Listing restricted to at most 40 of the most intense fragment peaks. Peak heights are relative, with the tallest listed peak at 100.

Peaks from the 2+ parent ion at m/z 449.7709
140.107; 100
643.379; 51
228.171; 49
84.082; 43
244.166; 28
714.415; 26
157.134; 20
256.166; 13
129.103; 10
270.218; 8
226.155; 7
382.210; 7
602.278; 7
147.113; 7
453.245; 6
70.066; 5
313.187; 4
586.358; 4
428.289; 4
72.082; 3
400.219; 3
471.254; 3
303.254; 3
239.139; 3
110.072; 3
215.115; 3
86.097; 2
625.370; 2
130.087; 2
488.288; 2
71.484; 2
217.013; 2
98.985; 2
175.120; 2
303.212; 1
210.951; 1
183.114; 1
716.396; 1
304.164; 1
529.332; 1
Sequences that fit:
- K(+56.03)AGGTK(+56.03)PK	high, 85%
PTMs: propionylation on K1 and propionylation on K6
Formula: C40H71N11O12
Monoisotopic mass: 897.5284 Da
Share of listed intensity explained: 66%
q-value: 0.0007
Organism: Homo sapiens
Order not shown by the fragments: none
Fragment ions: 70.066 Imm-P; 84.082 Imm-K-NH3; 129.103 y1-H2O; 130.087 y1-NH3; 147.113 y1; 157.134 a1; 226.155 y2-H2O; 228.171 a2; 239.139 b2-NH3; 244.166 y2; 256.166 b2; 313.187 b3; 400.219 internal GGTK(+56.03); 428.289 y3; 453.245 b5-H2O; 471.254 b5; 529.332 y4; 586.358 y5; 625.370 y6-H2O; 643.379 y6; 714.415 y7

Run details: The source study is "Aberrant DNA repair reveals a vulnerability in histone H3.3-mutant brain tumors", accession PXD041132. This one is from Homo sapiens. The sample: strain: U2OS; material: cells (histone gel bands from total extract). Protease for the digest: trypsin. MS/MS on Q Exactive HF, fragmentation by HCD.